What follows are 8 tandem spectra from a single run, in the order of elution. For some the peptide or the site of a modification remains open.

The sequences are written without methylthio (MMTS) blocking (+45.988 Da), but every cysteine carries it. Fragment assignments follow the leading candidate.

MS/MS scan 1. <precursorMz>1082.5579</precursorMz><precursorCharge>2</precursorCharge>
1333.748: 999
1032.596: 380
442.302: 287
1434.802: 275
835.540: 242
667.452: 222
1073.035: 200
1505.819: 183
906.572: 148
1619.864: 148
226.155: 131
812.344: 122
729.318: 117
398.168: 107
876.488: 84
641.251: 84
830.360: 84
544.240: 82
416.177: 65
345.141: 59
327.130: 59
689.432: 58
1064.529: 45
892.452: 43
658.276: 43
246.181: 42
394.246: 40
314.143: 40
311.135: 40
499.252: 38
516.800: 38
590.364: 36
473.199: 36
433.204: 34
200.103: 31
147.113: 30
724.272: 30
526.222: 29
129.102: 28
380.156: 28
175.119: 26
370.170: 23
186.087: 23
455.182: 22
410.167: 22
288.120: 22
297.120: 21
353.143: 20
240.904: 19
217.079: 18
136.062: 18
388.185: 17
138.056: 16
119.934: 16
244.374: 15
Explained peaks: 147.113 = y(1)+ +K, 246.181 = y(2)+ +V, 442.302 = y(4)+ +PV, 667.452 = y(6)+ +PK, 835.540 = y(8)+ +PA, 906.572 = y(9)+ +A, 1333.748 = y(13)+, 1434.802 = y(14)+ +T, 1505.819 = y(15)+ +A, 1619.864 = y(16)+ +N, 345.141 = b(4)+, 416.177 = b(5)+ +A, 544.240 = b(6)+ +Q, 658.276 = b(7)+ +N, 729.318 = b(8)+ +A, 830.360 = b(9)+ +T, 129.102 = y(1)-H2O+, 327.130 = b(4)-H2O+, 398.168 = b(5)-H2O+, 526.222 = b(6)-H2O+, 641.251 = b(7)-NH3+, 812.344 = b(9)-H2O+, 388.185 = a(5)+, 1073.035 = parent-H2O++, 186.087 = internal-NA, 200.103 = internal-AQ, 226.155 = internal-PK, 288.120 = internal-SEA, 314.143 = internal-AQN, 394.246 = internal-PAPK, 590.364 = internal-PAPKPV
Assignment: AGSEAQNATPNSEAPAPKPVVK with an M+1 precursor
ID confidence: 99%
Modified residues: none
Source protein: Myosin light chain kinase, smooth muscle (Mylk, P11799)
Residues: 1019-1040

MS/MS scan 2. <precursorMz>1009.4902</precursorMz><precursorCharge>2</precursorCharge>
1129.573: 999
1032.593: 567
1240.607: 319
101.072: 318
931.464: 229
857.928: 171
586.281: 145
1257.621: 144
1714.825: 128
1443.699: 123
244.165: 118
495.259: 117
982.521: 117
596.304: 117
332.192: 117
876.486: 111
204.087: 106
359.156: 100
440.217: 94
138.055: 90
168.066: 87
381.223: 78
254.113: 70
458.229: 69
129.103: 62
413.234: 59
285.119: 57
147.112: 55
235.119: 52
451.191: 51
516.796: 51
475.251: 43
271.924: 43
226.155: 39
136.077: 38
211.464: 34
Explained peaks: 147.112 = y(1)+ +K, 244.165 = y(2)+ +P, 931.464 = y(9)+, 1129.573 = y(11)+ +PT, 1257.621 = y(12)+ +Q, 1714.825 = y(17)+, 857.928 = y(17)++, 129.103 = y(1)-H2O+, 226.155 = y(2)-H2O+, 1240.607 = y(12)-NH3+, 285.119 = b(3)-H2O+, 359.156 = internal-PSSS, 586.281 = internal-PSSSVQ, 101.072 = imm Q
Assignment: SSQPSSSVQPTPTETASTPK with an M+1 precursor
ID confidence: 90%
Modified residues: none
Source protein: Zinc finger MYND-type containing 8 (ZMYND8, A0A8V1A2C7)
Residues: 1106-1125

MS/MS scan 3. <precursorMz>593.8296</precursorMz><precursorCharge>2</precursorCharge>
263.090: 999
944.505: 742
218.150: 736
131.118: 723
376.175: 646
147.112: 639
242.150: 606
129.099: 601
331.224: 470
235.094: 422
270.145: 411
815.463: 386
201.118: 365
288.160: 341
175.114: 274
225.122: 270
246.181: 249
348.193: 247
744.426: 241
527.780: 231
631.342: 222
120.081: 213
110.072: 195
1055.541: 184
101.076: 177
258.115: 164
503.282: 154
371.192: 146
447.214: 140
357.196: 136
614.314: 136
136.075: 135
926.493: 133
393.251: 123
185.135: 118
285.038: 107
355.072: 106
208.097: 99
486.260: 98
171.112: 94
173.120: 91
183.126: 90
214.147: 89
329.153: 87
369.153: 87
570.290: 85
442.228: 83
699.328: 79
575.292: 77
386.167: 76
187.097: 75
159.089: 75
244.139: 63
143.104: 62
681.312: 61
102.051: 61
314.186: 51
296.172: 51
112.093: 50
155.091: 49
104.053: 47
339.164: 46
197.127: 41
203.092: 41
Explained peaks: 147.112 = y(1)+ +K, 246.181 = y(2)+ +V, 503.282 = y(4)+ +QE, 631.342 = y(5)+ +Q, 744.426 = y(6)+ +L, 815.463 = y(7)+ +A, 944.505 = y(8)+ +E, 242.150 = b(2)+ +LQ, 371.192 = b(3)+ +E, 442.228 = b(4)+ +A, 486.260 = y(4)-NH3+, 614.314 = y(5)-NH3+, 926.493 = y(8)-H2O+, 1055.541 = y(9)-NH3+, 527.780 = y(9)-H2O++, 225.122 = b(2)-NH3+, 386.167 = internal-QQE
Assignment: LQEALQQEVK with an M+1 precursor
ID confidence: 99%
Modified residues: none
Source protein: DEF6 guanine nucleotide exchange factor (DEF6, A0A8V1A6R2)
Residues: 445-454

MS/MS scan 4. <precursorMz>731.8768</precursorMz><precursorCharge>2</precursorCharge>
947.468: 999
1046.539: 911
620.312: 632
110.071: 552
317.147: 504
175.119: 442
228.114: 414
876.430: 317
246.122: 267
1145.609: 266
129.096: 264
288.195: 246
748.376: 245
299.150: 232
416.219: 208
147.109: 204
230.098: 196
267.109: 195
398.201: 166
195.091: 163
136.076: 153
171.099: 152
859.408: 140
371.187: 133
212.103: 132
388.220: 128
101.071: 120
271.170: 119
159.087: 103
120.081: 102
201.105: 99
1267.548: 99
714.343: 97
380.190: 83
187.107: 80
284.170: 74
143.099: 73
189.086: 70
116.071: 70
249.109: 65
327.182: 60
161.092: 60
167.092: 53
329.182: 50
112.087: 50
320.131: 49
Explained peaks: 175.119 = y(1)+ +R, 620.312 = y(6)+, 748.376 = y(7)+ +Q, 876.430 = y(8)+ +Q, 947.468 = y(9)+ +A, 1046.539 = y(10)+ +V, 1145.609 = y(11)+ +V, 189.086 = b(2)+ +ST, 317.147 = b(4)+ +GA, 416.219 = b(5)+ +V, 859.408 = y(8)-NH3+, 398.201 = b(5)-H2O+, 161.092 = a(2)+, 388.220 = a(5)+, 329.182 = internal-TGAV, 101.071 = imm Q, 112.087 = imm R-NH3, 120.081 = imm F
Assignment: STGAVVAQQPFGGSR with an M+1 precursor
ID confidence: 99%
Modified residues: none
Source protein: Multifunctional fusion protein (ALDH4A1, A0A1D5PXI1)
Residues: 498-512

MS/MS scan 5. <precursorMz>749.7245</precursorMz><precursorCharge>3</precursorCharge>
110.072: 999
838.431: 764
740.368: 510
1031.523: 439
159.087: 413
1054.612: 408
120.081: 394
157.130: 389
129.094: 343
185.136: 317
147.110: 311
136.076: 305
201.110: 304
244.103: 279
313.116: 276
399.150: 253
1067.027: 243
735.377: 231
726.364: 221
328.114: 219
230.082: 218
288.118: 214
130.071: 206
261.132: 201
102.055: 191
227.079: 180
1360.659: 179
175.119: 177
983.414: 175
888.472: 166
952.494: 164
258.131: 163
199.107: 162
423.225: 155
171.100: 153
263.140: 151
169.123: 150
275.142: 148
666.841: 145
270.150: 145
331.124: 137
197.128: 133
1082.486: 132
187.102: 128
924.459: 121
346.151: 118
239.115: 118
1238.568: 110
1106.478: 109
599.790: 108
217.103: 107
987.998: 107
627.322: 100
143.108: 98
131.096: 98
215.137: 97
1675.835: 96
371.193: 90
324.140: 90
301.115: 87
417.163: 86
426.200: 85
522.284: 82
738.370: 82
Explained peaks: 423.225 = y(3)+ +FEK, 522.284 = y(4)+ +V, 738.370 = y(6)+ +SE, 740.368 = y(12)++, 1675.835 = y(14)+ +PV, 838.431 = y(14)++, 952.494 = y(16)++ +EV, 987.998 = y(17)++ +A, 1031.523 = y(18)++ +S, 1067.027 = y(19)++ +A, 288.118 = internal-SAE, 102.055 = imm E, 120.081 = imm F
Assignment: IASAEVPVIDRDELSEVFEK with an M+1 precursor
ID confidence: 90%
Modified residues: none
Source protein: Neurabin-1 (PPP1R19L, A0A8V0ZMJ8)
Residues: 310-329

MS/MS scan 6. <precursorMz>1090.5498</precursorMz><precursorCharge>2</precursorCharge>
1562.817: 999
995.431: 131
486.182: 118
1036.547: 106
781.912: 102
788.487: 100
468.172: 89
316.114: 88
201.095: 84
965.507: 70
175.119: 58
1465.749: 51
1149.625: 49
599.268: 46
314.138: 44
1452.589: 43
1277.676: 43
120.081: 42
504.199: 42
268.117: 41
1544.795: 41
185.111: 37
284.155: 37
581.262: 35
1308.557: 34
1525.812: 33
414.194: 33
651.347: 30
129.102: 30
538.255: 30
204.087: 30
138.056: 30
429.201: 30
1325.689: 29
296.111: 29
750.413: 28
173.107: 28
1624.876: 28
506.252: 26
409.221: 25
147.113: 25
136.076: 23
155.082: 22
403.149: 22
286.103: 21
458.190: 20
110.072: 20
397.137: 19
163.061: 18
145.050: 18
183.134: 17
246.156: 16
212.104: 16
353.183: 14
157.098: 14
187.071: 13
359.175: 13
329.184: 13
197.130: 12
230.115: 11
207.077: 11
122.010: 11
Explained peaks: 175.119 = y(1)+ +R, 246.156 = y(2)+ +A, 409.221 = y(3)+ +Y, 538.255 = y(4)+ +E, 651.347 = y(5)+ +I, 750.413 = y(6)+ +V, 965.507 = y(8)+ +SQ, 1036.547 = y(9)+ +A, 1149.625 = y(10)+ +L, 1277.676 = y(11)+ +Q, 1465.749 = y(13)+ +ST, 1562.817 = y(14)+ +P, 781.912 = y(14)++, 316.114 = b(3)+ +AED, 403.149 = b(4)+ +S, 504.199 = b(5)+ +T, 1544.795 = y(14)-H2O+, 486.182 = b(5)-H2O+, 599.268 = b(6)-H2O+, 212.104 = internal-TQ-H2O, 230.115 = internal-TQ, 136.076 = imm Y
Assignment: AEDSTIPSTQLASQVIEYAR with an M+1 precursor
ID confidence: 99%
Modified residues: none
Source protein: 26S proteasome non-ATPase regulatory subunit 8 (PSMD8, A0A8V0Y2J6)
Residues: 263-282

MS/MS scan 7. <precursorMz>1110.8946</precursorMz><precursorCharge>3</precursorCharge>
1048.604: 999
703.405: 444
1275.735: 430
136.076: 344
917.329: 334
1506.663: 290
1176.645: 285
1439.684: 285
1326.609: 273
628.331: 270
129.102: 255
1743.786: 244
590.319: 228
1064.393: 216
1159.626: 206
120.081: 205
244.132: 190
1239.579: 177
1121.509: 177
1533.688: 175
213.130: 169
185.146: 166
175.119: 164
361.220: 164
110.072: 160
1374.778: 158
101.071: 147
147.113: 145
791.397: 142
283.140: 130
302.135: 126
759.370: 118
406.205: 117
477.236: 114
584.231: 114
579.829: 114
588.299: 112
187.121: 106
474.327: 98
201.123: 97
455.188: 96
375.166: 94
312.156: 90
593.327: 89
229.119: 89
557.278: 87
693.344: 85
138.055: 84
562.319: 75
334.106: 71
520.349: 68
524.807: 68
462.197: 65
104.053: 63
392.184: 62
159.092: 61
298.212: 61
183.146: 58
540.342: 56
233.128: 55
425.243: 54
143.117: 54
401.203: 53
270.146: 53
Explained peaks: 147.113 = y(1)+ +K, 474.327 = y(4)+ +LTL, 1048.604 = y(9)+, 524.807 = y(9)++, 1176.645 = y(10)+ +Q, 1275.735 = y(11)+ +V, 1374.778 = y(12)+ +V, 693.344 = b(6)+, 129.102 = y(1)-H2O+, 1159.626 = y(10)-NH3+, 579.829 = y(10)-H2O++, 425.243 = b(4)-H2O+, 588.299 = b(5)-H2O+, 298.212 = internal-VVV, 302.135 = internal-SDV, 334.106 = internal-MSD, 375.166 = internal-PYN, 401.203 = internal-SDVV, 455.188 = internal-PNQD, 462.197 = internal-PYNS, 584.231 = internal-PNQDE, 101.071 = imm Q, 104.053 = imm M, 120.081 = imm F, 136.076 = imm Y
Assignment: LVETYSVFPNQDEMSDVVVQPYNSLLTLK with an M+2 precursor
ID confidence: 85%
Modified residues: none
Source protein: Tubulin gamma chain (TUBG1, A0A8V0ZQB5)
Residues: 165-193

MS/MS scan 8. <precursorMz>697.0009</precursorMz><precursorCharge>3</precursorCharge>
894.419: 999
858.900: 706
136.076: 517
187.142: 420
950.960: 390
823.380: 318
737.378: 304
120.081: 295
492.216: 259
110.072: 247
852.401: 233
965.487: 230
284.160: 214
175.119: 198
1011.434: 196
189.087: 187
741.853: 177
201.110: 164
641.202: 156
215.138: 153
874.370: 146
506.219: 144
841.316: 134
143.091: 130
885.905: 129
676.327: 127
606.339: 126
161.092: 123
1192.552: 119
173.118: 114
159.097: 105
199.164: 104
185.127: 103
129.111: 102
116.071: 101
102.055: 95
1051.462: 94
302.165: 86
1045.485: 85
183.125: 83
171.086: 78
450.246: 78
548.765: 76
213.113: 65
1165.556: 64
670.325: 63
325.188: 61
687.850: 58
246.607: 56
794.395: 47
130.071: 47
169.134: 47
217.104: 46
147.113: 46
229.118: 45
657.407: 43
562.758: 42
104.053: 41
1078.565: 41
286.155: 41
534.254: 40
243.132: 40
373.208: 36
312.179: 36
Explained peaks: no ion series assigned
Assignment: no reliable match

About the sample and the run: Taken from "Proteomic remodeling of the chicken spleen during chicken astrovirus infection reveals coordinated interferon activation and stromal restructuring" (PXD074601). Source species: Gallus gallus. The sample: strain: specific-pathogen-free White Leghorn; material: spleen; time: 4 days post-infection. The proteins had been digested by trypsin. Spectra from Q Exactive.